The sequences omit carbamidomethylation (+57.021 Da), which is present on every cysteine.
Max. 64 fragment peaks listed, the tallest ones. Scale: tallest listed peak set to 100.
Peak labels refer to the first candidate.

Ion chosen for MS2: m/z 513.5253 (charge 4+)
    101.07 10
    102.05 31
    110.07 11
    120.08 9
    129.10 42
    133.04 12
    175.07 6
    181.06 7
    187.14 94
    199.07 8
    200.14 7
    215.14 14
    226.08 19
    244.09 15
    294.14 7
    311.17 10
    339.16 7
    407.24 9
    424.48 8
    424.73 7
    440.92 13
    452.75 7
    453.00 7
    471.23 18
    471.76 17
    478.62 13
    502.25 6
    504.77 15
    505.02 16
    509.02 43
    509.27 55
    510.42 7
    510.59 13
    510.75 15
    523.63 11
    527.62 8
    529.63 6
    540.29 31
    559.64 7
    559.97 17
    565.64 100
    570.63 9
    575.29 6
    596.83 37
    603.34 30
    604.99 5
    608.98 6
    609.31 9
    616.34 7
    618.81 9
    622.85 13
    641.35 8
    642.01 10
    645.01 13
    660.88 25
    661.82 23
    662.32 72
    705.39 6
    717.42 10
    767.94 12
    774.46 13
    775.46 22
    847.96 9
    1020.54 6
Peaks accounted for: 407.24 (y7++), 471.76 (y8++), 540.29 (y9++), 596.83 (y10++), 660.88 (y11++), 440.92 (y11+++), 717.42 (y12++), 478.62 (y12+++), 767.94 (y13++), 847.96 (y14++), 565.64 (y14+++), 424.48 (y14++++), 603.34 (y15+++), 452.75 (y15++++), 641.35 (y16+++), 244.09 (b2+), 226.08 (b2-H2O+), 339.16 (b3-H2O+), 102.05 (a1+), 509.02 (p-H2O++++), 509.27 (p-NH3++++), 187.14 (internal TL-CO), 215.14 (internal TL), 110.07 (imm(H)), 133.04 (imm(C(cam))), 424.73 (y14++++ iso1), 453.00 (y15++++ iso1)
Putative peptide: ENICTLKLHENIARPSR, confident, 99%
Modifications: only the fixed ones
Calculated mass: 2050.0742 Da
Precursor mass error: -1.0 ppm
Intensity explained: 58%
Neutral mass: 2050.072 Da
Cleavage: one end was not made by the enzyme

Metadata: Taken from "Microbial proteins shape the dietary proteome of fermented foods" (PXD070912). The sample: material: tempeh; extract: SDS lysate, S-Trap tryptic peptides. Protease: trypsin. Instrument: Orbitrap Exploris 480; fragmentation: HCD.